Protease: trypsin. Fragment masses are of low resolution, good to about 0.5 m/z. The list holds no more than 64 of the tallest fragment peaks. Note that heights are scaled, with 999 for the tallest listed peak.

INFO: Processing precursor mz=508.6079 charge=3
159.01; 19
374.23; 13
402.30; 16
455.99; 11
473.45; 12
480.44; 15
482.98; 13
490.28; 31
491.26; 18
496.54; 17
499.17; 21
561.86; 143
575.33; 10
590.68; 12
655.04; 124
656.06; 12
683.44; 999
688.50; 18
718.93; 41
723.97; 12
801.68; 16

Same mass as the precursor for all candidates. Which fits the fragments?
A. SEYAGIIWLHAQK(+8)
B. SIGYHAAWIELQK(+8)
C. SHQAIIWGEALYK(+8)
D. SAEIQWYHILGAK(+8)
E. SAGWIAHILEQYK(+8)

E fits best. A count of matched b and y ions gives 2 for A, 1 for B, 2 for C, 4 for D and 9 for E.

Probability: 99%
Marked peaks: 683.44 [y11++], 561.86 [y9++], 655.04 [y10++], 718.93 [y12++]